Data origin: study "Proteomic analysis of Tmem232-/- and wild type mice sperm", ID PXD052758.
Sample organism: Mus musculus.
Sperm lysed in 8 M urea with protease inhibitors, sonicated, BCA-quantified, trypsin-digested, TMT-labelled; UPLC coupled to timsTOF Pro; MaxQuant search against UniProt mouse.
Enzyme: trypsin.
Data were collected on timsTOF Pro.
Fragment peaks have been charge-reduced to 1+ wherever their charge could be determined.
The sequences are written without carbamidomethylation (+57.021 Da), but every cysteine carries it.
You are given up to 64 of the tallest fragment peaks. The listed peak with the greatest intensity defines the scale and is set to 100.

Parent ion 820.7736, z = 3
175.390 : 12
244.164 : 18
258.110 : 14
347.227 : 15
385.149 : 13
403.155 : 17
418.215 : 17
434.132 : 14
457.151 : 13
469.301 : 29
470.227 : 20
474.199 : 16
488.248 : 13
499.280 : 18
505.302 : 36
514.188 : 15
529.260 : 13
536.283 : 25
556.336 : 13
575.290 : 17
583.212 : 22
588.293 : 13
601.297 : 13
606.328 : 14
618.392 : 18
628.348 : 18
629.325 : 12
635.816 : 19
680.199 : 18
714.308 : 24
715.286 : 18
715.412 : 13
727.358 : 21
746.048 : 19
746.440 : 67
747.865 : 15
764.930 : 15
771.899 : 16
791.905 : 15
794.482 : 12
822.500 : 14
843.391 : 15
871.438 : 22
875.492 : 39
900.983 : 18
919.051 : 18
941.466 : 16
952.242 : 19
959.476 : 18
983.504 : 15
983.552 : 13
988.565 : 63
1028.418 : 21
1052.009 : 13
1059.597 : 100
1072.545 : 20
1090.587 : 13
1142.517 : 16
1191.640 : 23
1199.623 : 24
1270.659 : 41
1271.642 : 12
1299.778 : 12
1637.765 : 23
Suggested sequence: LLLESGEESLQAMALEQISAVTK
Posterior probability: 99%
Alternative assignments: none close
Elemental formula: C106H182N26O38S
Calculated mass: 2459.2829 Da
Mass error: +6.5 ppm
Explained intensity: 36%
Organism: Mus musculus
Measured neutral mass: 2459.299 Da
Assigned peaks: 347.227 is y3; 505.302 is y5; 618.392 is y6; 746.440 is y7; 875.492 is y8; 988.565 is y9; 1059.597 is y10; 469.301 is b4; 556.336 is b5; 871.438 is b8; 1199.623 is b11; 1270.659 is b12; 1052.009 is y20-H2O++